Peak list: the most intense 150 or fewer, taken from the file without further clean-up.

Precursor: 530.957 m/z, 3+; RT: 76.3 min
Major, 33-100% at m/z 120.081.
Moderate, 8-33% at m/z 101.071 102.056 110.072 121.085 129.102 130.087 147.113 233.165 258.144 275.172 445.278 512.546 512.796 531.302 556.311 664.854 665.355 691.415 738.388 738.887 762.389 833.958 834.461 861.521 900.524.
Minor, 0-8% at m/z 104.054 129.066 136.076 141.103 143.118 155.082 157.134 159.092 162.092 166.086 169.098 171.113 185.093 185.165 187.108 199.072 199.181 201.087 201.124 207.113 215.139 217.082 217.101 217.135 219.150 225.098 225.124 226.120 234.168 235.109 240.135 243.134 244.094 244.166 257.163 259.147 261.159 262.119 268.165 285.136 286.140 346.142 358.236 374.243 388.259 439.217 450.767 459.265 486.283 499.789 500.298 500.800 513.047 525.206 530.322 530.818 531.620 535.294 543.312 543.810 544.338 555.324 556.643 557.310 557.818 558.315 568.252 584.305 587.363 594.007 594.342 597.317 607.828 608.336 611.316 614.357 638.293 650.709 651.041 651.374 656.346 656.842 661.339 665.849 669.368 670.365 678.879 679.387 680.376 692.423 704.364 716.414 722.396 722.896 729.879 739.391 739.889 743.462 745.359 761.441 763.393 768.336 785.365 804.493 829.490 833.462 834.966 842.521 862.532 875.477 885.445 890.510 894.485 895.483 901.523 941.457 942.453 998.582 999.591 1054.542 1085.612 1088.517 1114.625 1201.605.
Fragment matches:
120.081,immonium F
147.113,y1
129.102,y1-18
130.087,y1-17
275.172,y3
258.144,y3-17
900.524,y9
121.085,immonium F M+1
102.056,immonium E
829.490,y8
207.113,a2
257.163,y5-17^2
722.396,y14^2
500.298,y10^2
587.363,y6
286.140,int(DVA)
722.896,y14^2 M+1
614.357,y12^2
901.523,y9 M+1
450.767,y9^2
346.142,b3-18
557.818,y11^2
1114.625,y11
678.879,y13^2
201.124,y2-17
235.109,b2
500.800,y10^2 M+1
679.387,y13^2 M+1
259.147,y3-17 M+1
Best hit: FSEIDVALEGVRGAK
Confidence: 0.99
Modified residues: none
Chemical formula: C70H115N19O23
Share of listed intensity explained: 33%
Bond coverage: 10 of 14
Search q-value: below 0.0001
Taxon: Mus musculus
Neutral mass: 1589.849 Da

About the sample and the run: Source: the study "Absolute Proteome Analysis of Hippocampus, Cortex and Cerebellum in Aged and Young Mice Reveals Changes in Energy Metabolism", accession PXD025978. Species of origin: Mus musculus. Conditions of this sample: strain: C57BL/10J; extract: SDS lysate, MED FASP LysC and trypsin digest. For digestion, trypsin was used. For these measurements the instrument was Q Exactive HF and fragmentation was done by HCD.